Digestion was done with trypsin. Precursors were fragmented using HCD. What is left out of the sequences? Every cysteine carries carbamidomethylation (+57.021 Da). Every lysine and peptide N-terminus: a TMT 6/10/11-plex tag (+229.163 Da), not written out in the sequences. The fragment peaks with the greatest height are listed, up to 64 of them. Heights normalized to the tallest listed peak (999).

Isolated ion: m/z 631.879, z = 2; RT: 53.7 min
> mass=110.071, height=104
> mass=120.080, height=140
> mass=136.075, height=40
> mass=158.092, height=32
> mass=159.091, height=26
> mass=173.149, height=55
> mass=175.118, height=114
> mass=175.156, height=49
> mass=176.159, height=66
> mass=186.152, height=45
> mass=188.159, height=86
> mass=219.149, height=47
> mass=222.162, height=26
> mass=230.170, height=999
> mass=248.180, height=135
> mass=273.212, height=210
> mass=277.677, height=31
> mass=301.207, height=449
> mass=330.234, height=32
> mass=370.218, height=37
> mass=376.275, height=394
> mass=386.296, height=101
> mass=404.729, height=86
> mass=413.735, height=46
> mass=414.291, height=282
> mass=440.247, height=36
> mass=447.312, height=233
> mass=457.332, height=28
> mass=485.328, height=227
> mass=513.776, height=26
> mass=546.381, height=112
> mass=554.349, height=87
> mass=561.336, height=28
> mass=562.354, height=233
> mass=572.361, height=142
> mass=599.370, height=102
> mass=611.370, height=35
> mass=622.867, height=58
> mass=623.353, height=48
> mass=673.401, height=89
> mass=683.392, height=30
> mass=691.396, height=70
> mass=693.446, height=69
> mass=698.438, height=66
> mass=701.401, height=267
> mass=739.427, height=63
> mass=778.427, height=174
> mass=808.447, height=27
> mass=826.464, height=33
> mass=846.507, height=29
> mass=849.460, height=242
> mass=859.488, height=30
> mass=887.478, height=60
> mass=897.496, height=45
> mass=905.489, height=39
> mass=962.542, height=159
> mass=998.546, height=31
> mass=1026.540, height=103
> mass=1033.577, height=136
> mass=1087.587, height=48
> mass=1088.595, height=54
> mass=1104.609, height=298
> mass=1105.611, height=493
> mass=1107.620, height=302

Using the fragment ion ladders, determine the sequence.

The 2+ precursor at m/z 631.879 corresponds to a neutral mass of 1261.743 Da.

The y ions, taken from the C-terminus, build up from water plus a proton (19.018):
y1 376.275: +357.257 = K(+229.16)
y2 562.354: +186.079 = W
y3 691.396: +129.042 = E
y4 778.427: +87.031 = S
y5 849.460: +71.033 = A
y6 962.542: +113.082 = L/I
Last y ion to MH+: 300.21 = A with the terminal +229.16

b series, reading in from the N-terminus, initial value a proton (1.007):
b1 301.207: +300.200 = A with the terminal +229.16
b2 414.291: +113.084 = L/I
b3 485.328: +71.037 = A
b4 572.361: +87.033 = S
b5 701.401: +129.040 = E
b6 887.478: +186.077 = W
The last b ion falls 357.26 short of MH+ minus water, which corresponds to K(+229.16)

The matched peptide reads ALASEWK and has a calculated mass of 1261.744 Da. Note that the steps do not separate L from I.

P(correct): 0.99
Interpreted peaks:
376.275  y1
562.354  y2
691.396  y3
778.427  y4
849.460  y5
962.542  y6
301.207  b1
414.291  b2
485.328  b3
572.361  b4
701.401  b5
887.478  b6
554.349  b4-H2O
683.392  b5-H2O
273.212  a1
386.296  a2
457.332  a3
859.488  a6
622.867  parent-H2O++
159.091  Imm-W
230.170  tag ion